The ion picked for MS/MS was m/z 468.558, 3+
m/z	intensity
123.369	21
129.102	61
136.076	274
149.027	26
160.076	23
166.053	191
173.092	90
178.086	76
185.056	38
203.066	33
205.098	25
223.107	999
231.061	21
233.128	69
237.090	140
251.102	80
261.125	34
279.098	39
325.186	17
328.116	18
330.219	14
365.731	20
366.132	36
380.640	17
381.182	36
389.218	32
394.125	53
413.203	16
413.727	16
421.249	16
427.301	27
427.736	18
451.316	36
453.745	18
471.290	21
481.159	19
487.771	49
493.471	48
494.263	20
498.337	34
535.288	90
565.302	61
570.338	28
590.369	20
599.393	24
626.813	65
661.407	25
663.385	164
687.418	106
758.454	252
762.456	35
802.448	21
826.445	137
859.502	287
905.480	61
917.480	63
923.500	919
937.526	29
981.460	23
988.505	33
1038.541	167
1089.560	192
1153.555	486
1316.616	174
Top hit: SYDDPYKKAVAM[+15.9949] [0.99]
Modifications: oxidation on M12; Elemental formula: C62H94N14O21S; Matched intensity: 76%; Bonds covered: 9 of 11; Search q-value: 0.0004; Protein's organism: Homo sapiens; Order not fixed by the main ion series: K8-V10
Fragment assignments: 136.076 imm. Y | 166.053 y1 | 173.092 y2-CH4SO | 203.066 int. DD-CO | 223.107 a2 | 231.061 int. DD | 233.128 int. PY-CO | 237.090 y2 | 251.102 b2 | 261.125 int. PY | 279.098 int. YD | 328.116 int. DDP | 366.132 b3 | 389.218 int. PYK | 394.125 int. YDD | 413.727 y7++ | 427.301 int. KKAV | 453.745 y8-NH3++ | 471.290 y5-CH4SO | 481.159 b4 | 535.288 y5 | 663.385 y6 | 687.418 int. PYKKAV | 826.445 y7 | 859.502 y8-CH4SO | 923.500 y8 | 1089.560 y10-CH4SO | 1153.555 y10 | 1316.616 y11

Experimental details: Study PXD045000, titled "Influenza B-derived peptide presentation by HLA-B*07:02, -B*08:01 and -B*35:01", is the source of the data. Derived from Homo sapiens. Cryomilled cell lysis, HLA-I immunoaffinity purification with W6/32, acid elution, RP-HPLC fractionation pooled into 9 pools, iRT peptides spiked; DDA LC-MS/MS on Q Exactive Plus. Digestion protocol: none (no protease).